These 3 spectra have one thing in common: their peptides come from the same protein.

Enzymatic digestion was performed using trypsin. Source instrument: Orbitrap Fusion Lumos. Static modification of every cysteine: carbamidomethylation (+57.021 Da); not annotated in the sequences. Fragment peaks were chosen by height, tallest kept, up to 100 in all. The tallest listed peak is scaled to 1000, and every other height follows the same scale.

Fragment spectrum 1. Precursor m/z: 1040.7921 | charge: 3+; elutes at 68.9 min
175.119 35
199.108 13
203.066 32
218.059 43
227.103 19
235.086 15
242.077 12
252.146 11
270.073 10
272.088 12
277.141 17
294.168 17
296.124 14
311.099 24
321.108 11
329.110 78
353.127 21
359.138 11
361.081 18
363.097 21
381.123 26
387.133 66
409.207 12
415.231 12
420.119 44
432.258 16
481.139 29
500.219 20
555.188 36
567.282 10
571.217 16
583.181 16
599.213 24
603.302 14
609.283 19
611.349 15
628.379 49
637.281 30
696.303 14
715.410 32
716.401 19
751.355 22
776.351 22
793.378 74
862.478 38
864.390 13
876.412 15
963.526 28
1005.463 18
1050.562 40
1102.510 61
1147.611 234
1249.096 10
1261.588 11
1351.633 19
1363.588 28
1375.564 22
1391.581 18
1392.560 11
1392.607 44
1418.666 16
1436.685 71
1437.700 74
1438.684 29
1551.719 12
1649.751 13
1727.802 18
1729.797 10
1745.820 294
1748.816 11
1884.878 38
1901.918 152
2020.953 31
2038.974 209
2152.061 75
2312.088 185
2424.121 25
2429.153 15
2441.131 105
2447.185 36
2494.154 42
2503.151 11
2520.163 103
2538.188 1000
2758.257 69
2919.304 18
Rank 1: SDCGYPECIHRPPDCEPSTFSPVTGVR, very strong
Matched peaks: {"y1": 175.12, "internal-PE-CO": 199.11, "b2": 203.07, "internal-CG": 218.06, "internal-PE": 227.10, "internal-HR": 294.17, "b3": 363.10, "internal-CGY": 381.12, "internal-PEC": 387.13, "y4-NH3": 415.23, "b4": 420.12, "y4": 432.26, "internal-PECI": 500.22, "a5": 555.19, "internal-CIHR": 567.28, "b5": 583.18, "internal-PPDCE": 599.21, "y6-NH3": 611.35, "y6": 628.38, "internal-PECIH": 637.28, "y7": 715.41, "internal-PECIHR": 793.38, "y8": 862.48, "y9": 963.53, "y10": 1050.56, "y11": 1147.61, "b11": 1375.56, "y13-H2O": 1418.67, "y13": 1436.69, "y13 isotope": 1437.70, "y14": 1551.72, "y16-H2O": 1727.80, "y16": 1745.82, "y17-NH3": 1884.88, "y17": 1901.92, "y18-H2O": 2020.95, "y18": 2038.97, "y19": 2152.06, "y20": 2312.09, "y21-NH3": 2424.12, "y21": 2441.13, "y22-H2O": 2520.16, "y22": 2538.19, "y24": 2758.26}

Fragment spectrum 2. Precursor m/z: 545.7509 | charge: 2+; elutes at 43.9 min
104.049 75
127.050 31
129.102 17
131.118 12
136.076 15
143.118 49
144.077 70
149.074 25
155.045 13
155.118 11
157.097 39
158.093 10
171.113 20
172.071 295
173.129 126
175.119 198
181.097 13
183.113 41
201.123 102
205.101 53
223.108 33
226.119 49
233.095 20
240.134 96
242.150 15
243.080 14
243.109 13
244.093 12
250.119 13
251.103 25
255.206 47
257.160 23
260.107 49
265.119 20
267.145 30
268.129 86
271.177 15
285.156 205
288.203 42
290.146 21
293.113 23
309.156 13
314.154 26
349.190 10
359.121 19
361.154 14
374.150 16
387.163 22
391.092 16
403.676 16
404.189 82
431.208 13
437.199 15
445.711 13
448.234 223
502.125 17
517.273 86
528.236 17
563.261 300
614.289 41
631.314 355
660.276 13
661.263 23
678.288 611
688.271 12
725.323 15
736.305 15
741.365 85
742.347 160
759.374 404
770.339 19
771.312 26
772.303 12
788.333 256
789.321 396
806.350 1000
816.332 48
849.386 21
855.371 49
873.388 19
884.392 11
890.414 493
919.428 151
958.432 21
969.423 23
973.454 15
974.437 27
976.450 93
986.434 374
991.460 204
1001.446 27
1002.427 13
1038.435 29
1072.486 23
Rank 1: NGLQDDCLR, very strong
Matched peaks: {"internal-GL-CO": 143.12, "a2": 144.08, "b2-NH3": 155.05, "y1-NH3": 158.09, "internal-GL": 171.11, "b2": 172.07, "y1": 175.12, "internal-LQ": 242.15, "internal-QD": 244.09, "a3": 257.16, "b3-H2O": 267.15, "b3-NH3": 268.13, "y2-NH3": 271.18, "b3": 285.16, "y2": 288.20, "internal-QDD": 359.12, "internal-DDC": 391.09, "y6^2+": 403.68, "y3-NH3": 431.21, "y3": 448.23, "b5": 528.24, "y4": 563.26, "y5-H2O": 660.28, "y5-NH3": 661.26, "y5": 678.29, "y6-H2O": 788.33, "y6-NH3": 789.32, "y6": 806.35, "y7": 919.43, "y8-H2O": 958.43, "y8": 976.45}
Further peaks fit a co-eluting peptide: VTMQNLNDR (2+), giving b2 201.12, y2 290.15, y3 404.19, y4 517.27, y5 631.31, y6 759.37, y7 890.41, y8 991.46

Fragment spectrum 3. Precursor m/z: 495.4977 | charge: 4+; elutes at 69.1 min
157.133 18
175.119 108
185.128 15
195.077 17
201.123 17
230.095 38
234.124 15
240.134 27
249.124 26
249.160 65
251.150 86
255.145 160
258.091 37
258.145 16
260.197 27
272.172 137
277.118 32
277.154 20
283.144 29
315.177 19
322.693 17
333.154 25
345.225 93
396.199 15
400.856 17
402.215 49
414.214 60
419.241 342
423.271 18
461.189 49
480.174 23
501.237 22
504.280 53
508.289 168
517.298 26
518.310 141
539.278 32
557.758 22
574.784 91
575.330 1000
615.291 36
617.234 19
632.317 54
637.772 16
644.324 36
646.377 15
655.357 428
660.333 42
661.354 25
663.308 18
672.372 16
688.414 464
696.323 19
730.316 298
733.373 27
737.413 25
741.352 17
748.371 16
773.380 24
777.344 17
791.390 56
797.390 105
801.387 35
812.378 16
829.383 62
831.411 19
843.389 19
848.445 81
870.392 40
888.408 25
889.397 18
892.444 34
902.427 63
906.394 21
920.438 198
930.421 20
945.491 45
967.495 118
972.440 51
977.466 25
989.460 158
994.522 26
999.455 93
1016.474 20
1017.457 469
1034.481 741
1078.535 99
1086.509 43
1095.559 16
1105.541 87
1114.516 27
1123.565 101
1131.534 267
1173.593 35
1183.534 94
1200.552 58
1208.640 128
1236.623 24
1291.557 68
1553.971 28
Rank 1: KEKEEFENPCLGVFPR, very strong
Matched peaks: {"y1": 175.12, "internal-PC-CO": 230.10, "b2-H2O": 240.13, "internal-EF-CO": 249.12, "y2-NH3": 255.15, "internal-PC": 258.09, "b2": 258.15, "y2": 272.17, "internal-EF": 277.12, "b6^2+": 396.20, "y3-NH3": 402.22, "y3": 419.24, "y4": 518.31, "b9-NH3^2+": 557.76, "y5": 575.33, "b10-NH3^2+": 637.77, "b5": 644.32, "precursor^3+": 660.33, "y6": 688.41, "b6-H2O": 773.38, "b6": 791.39, "y7-NH3": 831.41, "y7": 848.45, "a7": 892.44, "b7-H2O": 902.43, "b7": 920.44, "y8": 945.49, "b8-H2O": 1016.47, "b8-NH3": 1017.46, "b8": 1034.48, "b9-NH3": 1114.52, "b9": 1131.53, "b10": 1291.56}
Further peaks fit a co-eluting peptide: LHYSNDVFYAVR (3+), giving b2 251.15, y3 345.23, b3 414.21, y4 508.29, b5 615.29, y5 655.36, b6 730.32, b7 829.38

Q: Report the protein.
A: Uncharacterized protein (g.18630, A0A1B6FTU5, Cuerna arida).

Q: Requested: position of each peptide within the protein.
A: KEKEEFENPCLGVFPR (47-62), NGLQDDCLR (137-145), SDCGYPECIHRPPDCEPSTFSPVTGVR (146-172).

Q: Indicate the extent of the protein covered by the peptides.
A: A total of 52 of 187 residues (28%).